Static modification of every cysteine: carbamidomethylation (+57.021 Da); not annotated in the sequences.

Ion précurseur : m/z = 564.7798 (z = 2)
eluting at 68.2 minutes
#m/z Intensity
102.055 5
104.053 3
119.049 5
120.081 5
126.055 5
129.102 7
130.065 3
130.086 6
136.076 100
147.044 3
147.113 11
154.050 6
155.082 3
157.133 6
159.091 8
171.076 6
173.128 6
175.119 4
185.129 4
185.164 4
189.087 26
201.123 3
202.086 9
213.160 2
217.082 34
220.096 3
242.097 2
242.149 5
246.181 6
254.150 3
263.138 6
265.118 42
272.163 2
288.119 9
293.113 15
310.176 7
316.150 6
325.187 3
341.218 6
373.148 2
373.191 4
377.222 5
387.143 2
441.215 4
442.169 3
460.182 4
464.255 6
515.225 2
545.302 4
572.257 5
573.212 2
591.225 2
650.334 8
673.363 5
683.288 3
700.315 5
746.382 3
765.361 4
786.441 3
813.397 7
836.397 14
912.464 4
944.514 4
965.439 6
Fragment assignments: y1 147.113, y2 310.176, y3 441.215, y4 572.257, y5 700.315, y6 813.397, y7 912.464, b2 217.082, b3 316.150, y1-H2O 129.102, y1-NH3 130.086, y5-NH3 683.288, a2 189.087, VI-CO internal 185.164, VI internal 213.160, IQ internal 242.149, VIQ internal 341.218, IQM internal 373.191, imm E 102.055, imm M 104.053, imm Y 136.076
ID: SEVIQMMYK
Match probability: 0.90
Calculated monoisotopic mass: 1127.5355 Da | Precursor mass error: +8.4 ppm | Matched intensity: 51% | Taxon: Chlamydomonas reinhardtii | Residues whose order the peaks leave open: S1-E2
Another precursor seems to contribute: YEADWSMVK, 2+, precursor 564.76. Ions: y2 246.181, b2 293.113, y3 377.222, y4 464.255, y5 650.334, y6 765.361, y7 836.397, y8 965.439

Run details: Species of origin: Chlamydomonas reinhardtii. Experimental condition: strain: 21gr (CC-1690, mt+); genotype: wild type; material: cilia. Protein cleavage by trypsin. For these measurements the instrument was Q Exactive HF and fragmentation was done by HCD.